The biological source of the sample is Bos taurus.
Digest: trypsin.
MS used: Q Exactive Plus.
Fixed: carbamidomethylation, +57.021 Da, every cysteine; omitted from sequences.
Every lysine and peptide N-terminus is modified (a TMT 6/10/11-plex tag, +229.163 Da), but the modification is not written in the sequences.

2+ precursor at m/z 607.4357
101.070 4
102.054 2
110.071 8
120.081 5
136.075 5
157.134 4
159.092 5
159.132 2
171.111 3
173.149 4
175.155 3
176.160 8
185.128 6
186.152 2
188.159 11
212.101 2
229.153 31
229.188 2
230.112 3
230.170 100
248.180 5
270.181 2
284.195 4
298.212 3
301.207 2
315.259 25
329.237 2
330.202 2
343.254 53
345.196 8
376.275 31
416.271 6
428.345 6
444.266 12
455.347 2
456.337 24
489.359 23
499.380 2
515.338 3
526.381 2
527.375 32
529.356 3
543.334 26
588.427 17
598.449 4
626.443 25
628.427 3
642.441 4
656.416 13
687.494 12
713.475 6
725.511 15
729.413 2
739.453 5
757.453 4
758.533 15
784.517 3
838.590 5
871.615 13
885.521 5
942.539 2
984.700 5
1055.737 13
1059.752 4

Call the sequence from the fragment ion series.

For precursor m/z 607.4357 and charge 2+: neutral mass 1212.857 Da.

y ladder as read from the C-terminus, with water plus a proton (19.018) as the base:
y1 376.275: +357.257 = K(+229.16)
y2 489.359: +113.084 = L/I
y3 588.427: +99.068 = V
y4 687.494: +99.067 = V
y5 758.533: +71.039 = A
y6 871.615: +113.082 = L/I
Mass difference, last y ion to MH+: 342.25 = L/I with the terminal +229.16

The b-ion series, read from the N-terminus, with a start of 1.007 (one proton):
b1 343.254: +342.247 = L/I with the terminal +229.16
b2 456.337: +113.083 = L/I
b3 527.375: +71.038 = A
b4 626.443: +99.068 = V
b5 725.511: +99.068 = V
b6 838.590: +113.079 = L/I
Last b ion to whole peptide (MH+, less water): 357.26 = K(+229.16)

Match: LIAVVLK, calculated mass 1212.858 Da. The ladders do not distinguish L from I.

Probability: 0.99
Identified fragments:
- 230.170: tag ion
- 343.254: b1
- 527.375: b3
- 376.275: y1
- 315.259: a1
- 626.443: b4
- 456.337: b2
- 489.359: y2
- 588.427: y3
- 758.533: y5
- 725.511: b5
- 871.615: y6
- 687.494: y4
- 428.345: a2
- 185.128: internal-IA
- 838.590: b6
- 157.134: internal-IA-CO
- 284.195: internal-IAV
- 598.449: a4
- 171.111: internal-AV
- 270.181: internal-AVV
- 499.380: a3